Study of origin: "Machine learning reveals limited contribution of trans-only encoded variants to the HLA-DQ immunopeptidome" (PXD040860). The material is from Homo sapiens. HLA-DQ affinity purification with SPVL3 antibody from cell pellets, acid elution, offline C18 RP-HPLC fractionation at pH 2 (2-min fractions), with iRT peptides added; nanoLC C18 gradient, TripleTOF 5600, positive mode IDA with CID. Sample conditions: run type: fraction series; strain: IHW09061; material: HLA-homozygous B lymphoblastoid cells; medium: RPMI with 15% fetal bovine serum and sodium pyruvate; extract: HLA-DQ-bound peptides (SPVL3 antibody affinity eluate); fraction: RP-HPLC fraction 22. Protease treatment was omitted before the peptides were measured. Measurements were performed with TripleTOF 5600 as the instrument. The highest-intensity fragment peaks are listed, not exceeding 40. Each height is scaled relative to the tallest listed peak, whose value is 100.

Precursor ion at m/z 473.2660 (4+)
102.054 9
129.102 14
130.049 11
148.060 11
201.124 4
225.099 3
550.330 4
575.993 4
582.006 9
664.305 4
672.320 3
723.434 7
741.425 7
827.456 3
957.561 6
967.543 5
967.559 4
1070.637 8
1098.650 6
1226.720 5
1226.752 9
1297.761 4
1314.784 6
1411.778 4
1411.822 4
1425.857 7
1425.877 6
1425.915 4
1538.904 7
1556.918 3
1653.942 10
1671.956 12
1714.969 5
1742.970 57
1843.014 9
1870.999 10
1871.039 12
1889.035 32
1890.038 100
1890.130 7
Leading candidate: EVSRLRMLLKAKMDAE - confident, 99%
Mods: none; Precursor error: +6.5 ppm; Cleavages seen: 8 of 15; Protein match: Nucleobindin-1 (NUCB1, Q02818); Measured neutral mass: 1889.035 Da; Stretches of unproven order: E1-R6, M7-L9
Annotated peaks:
ion	m/z
y1	148.06
y6	664.31
b6	741.43
b9	1098.65
b10	1226.75
b11	1297.76
b12	1425.88
b13	1556.92
b14	1671.96
b15	1742.97
y1-H2O	130.05
b6-H2O	723.43
b8-H2O	967.54
b13-H2O	1538.90
b14-H2O	1653.94
b14-H2O++	827.46
a1	102.05
a2	201.12
a15	1714.97
p	1890.04